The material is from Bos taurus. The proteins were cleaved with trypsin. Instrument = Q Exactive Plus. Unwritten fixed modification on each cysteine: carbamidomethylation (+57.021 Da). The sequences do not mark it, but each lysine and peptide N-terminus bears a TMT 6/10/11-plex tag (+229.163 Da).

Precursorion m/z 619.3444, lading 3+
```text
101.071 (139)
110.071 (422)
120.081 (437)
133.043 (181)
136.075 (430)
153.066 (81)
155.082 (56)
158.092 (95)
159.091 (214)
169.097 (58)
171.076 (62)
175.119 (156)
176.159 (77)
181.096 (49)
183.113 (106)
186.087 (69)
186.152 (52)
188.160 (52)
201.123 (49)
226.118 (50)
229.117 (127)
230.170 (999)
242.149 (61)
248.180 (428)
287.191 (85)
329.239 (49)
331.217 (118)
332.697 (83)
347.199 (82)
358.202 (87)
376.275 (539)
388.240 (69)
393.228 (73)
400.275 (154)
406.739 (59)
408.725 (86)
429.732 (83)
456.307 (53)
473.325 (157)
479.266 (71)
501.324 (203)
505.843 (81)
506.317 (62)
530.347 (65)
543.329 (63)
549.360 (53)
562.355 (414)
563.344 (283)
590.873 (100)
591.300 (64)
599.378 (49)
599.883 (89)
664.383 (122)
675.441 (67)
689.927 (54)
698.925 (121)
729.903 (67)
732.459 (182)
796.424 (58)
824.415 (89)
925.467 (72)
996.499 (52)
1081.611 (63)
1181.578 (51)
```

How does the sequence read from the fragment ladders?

Neutral mass 1855.011 Da (precursor m/z 619.3444, 3+).

y ladder as read from the C-terminus, with water plus a proton (19.018) as the base:
y1 376.275: +357.257 = K(+229.16)
y2 562.355: +186.080 = W
y3 675.441: +113.086 = L/I
y4 732.459: +57.018 = G
How far from the last y ion to MH+? 1123.56 = residues not identified by this step

b series, reading in from the N-terminus, initial value a proton (1.007):
b1 287.191: +286.184 = G with the terminal +229.16
b2 400.275: +113.084 = L/I
b3 563.344: +163.069 = Y
b4 664.383: +101.039 = T
b5 824.415: +160.032 = C(+57.02)
b6 925.467: +101.052 = T
b7 996.499: +71.032 = A
b9 1181.578: +185.079 = a gap that may be A + N, or G + Q (this step gives no order)
Final b -> MH+ less water: 656.43 = residues not identified by this step

Joining the ladders at b 996.499 and y 732.459: 128.07 = Q

With a calculated mass of 1855.007 Da, GLYTCTAQGIWK is the matched peptide. Caveat: nothing in these steps tells L from I.

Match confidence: 99%
Peak assignments:
- 101.071: immonium Q
- 133.043: immonium C(cam)
- 136.075: immonium Y
- 159.091: immonium W
- 230.170: intact tag
- 287.191: b1
- 376.275: y1
- 400.275: b2
- 562.355: y2
- 563.344: b3
- 664.383: b4
- 675.441: y3
- 732.459: y4
- 796.424: a5
- 824.415: b5
- 925.467: b6
- 996.499: b7
- 1181.578: b9